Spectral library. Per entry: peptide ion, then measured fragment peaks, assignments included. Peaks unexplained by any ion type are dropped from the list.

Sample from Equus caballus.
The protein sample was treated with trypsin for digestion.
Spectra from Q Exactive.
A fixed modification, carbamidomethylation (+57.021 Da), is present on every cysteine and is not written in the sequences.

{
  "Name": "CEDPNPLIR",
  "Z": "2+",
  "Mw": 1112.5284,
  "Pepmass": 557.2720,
  "mz_array": [102.0552, 133.0430, 158.0922, 175.1188, 183.1492, 184.1077, 211.1435, 212.1028, 262.0854, 271.1757, 272.0695, 288.2030, 290.0802, 387.0969, 405.1072, 422.2390, 481.3135, 498.3394, 595.3559, 612.3821, 709.4346, 824.4619, 953.5011],
  "intensity_array": [5, 35, 5, 35, 7, 4, 10, 13, 36, 3, 4, 6, 18, 6, 22, 3, 8, 31, 4, 7, 100, 15, 5],
  "annotation": ["Imm-E", "a1", "y1-NH3", "y1", "internal PL-CO", "internal PN-CO", "internal PL", "internal PN", "a2", "y2-NH3", "b2-H2O", "y2", "b2", "b3-H2O", "b3", "internal PNPL", "y4-NH3", "y4", "y5-NH3", "y5", "y6", "y7", "y8"]
}
Posterior probability: 99%

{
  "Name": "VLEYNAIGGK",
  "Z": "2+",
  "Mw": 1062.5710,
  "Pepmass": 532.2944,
  "mz_array": [102.0553, 129.1022, 130.0861, 136.0757, 147.1126, 185.1646, 204.1342, 213.1594, 261.1554, 349.1497, 374.2390, 389.1459, 407.1553, 445.2762, 478.1917, 559.3187, 722.3816, 851.4261],
  "intensity_array": [11, 100, 21, 21, 37, 67, 7, 24, 33, 10, 24, 12, 9, 9, 8, 8, 15, 21],
  "annotation": ["Imm-E", "y1-H2O", "y1-NH3", "Imm-Y", "y1", "a2", "y2", "b2", "y3", "internal YNA", "y4", "internal EYN-H2O", "internal EYN", "y5", "internal EYNA", "y6", "y7", "y8"]
}
Posterior probability: 99%

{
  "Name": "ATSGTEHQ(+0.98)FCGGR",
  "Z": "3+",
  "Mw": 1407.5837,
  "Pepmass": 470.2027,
  "mz_array": [102.0553, 110.0716, 120.0808, 145.0971, 155.0812, 173.0919, 175.1187, 267.1082, 289.1619, 431.6841, 449.1930, 596.2609, 618.7567, 619.2578, 725.3041, 862.3621],
  "intensity_array": [14, 100, 12, 39, 12, 12, 13, 9, 17, 17, 10, 21, 11, 14, 19, 16],
  "annotation": ["Imm-E", "Imm-H", "Imm-F", "a2", "b2-H2O", "b2", "y1", "internal EH", "y3", "y7++", "y4", "y5", "y11++", "y11++ isotope", "y6", "y7"]
}
Posterior probability: 99%